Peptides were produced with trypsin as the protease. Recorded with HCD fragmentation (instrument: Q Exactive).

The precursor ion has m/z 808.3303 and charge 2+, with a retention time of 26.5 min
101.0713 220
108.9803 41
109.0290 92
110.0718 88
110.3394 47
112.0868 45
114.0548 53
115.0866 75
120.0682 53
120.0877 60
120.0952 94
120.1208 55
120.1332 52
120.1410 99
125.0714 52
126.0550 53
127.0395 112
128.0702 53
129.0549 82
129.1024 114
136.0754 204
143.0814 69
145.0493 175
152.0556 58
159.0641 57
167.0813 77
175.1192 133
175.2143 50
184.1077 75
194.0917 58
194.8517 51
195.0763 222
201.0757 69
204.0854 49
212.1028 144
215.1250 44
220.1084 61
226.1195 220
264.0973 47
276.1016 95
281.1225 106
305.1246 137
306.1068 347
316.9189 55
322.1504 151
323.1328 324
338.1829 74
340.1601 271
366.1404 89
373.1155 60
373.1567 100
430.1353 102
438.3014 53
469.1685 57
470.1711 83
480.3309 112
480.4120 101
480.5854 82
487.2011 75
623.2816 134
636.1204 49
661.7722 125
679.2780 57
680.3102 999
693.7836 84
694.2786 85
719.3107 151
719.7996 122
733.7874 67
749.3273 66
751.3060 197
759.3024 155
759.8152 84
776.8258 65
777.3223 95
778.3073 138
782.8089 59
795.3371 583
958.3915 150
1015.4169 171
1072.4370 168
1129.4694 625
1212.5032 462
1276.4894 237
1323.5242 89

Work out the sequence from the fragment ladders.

The precursor's neutral mass is 1614.646 Da, given m/z 808.3303 and charge 2+.

y series, read from the C-terminus, beginning at water plus a proton (19.018):
y1 175.1192: +156.1014 = R
y2 338.1829: +163.0637 = Y
y(n) 623.2816: +285.0987 = a gap, left open
y(n) 680.3102: +57.0286 = G
y(n) 795.3371: +115.0269 = possibly D
y(n) 958.3915: +163.0544 = Y
y(n) 1015.4169: +57.0254 = G
y(n) 1072.4370: +57.0201 = G
y(n) 1129.4694: +57.0324 = G
y(n) 1276.4894: +147.0200 = M(+15.99)
Difference between MH+ and the last y ion: 339.16 = a gap, left open

b series (read from the N-terminus; start 1.007, a proton):
b2 212.1028: +211.0955 = a gap that fits N + P (order open)
b3 340.1601: +128.0573 = Q
b4 487.2011: +147.0410 = M(+15.99)

That gives <gap 211.0955>QM[+15.9949]GGGY<gap 115.0269>G<gap 285.0987>YR; these steps do not settle the rest.

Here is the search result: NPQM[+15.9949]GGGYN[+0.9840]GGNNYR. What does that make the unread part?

NP accounts for the 211.0955 gap (calc. 211.096).
N[+0.9840] accounts for the 115.0269 gap (calc. 115.027).
GNN accounts for the 285.0987 gap (calc. 285.107).
Whole peptide: calculated 1614.648 Da, measured 1614.646.

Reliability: very strong, 99%
Ions assigned: 101.0713 imm Q, 112.0868 imm R-NH3, 136.0754 imm Y, 175.1192 y1, 184.1077 a2, 194.0917 b2-H2O, 195.0763 b2-NH3, 212.1028 b2, 226.1195 int(PQ), 276.1016 int(QM[+15.9949]), 322.1504 b3-H2O, 323.1328 b3-NH3, 338.1829 y2, 340.1601 b3, 470.1711 b4-NH3, 487.2011 b4, 623.2816 y5, 680.3102 y6, 694.2786 y13-NH3^2, 719.3107 y14-CH4SO^2, 751.3060 y14^2, 778.3073 y7-NH3, 795.3371 y7, 958.3915 y8, 1015.4169 y9, 1072.4370 y10, 1129.4694 y11, 1212.5032 y12-CH4SO, 1276.4894 y12